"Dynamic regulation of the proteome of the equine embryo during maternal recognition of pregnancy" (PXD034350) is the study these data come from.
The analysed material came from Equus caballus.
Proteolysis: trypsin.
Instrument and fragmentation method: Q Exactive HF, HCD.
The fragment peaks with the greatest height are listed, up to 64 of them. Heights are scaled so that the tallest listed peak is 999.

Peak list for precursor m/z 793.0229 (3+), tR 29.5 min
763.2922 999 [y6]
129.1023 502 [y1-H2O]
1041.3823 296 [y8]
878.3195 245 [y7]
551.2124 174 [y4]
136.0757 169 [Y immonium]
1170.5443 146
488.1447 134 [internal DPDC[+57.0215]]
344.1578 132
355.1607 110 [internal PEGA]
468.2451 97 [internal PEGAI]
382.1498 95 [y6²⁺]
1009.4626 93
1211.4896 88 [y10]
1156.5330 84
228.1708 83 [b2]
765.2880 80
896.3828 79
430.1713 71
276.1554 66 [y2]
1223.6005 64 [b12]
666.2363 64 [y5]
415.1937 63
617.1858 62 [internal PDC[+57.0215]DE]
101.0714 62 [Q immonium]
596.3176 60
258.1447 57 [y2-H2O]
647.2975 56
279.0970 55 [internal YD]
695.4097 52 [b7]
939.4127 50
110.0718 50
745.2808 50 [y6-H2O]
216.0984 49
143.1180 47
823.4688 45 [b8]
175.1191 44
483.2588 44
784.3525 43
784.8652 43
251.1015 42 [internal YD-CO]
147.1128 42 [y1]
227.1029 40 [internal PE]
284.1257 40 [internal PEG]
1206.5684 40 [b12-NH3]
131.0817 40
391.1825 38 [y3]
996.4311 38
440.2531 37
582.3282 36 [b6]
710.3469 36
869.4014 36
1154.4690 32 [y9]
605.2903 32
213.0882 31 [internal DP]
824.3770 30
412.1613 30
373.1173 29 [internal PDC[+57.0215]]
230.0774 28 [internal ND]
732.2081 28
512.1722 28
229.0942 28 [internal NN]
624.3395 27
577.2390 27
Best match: VKPEGAIQNNDGLYDPDC[+57.0215]DEK, secure, 99%
Calculated monoisotopic mass: 2376.0540 Da | Error: -3.0 ppm | Bonds covered: 14 of 20 | From protein: Epithelial cell adhesion molecule (EPCAM, F6R6Z6) | Precursor neutral mass: 2376.047 Da | Order not shown by the fragments: V1-K2, P3-A6, N9-D11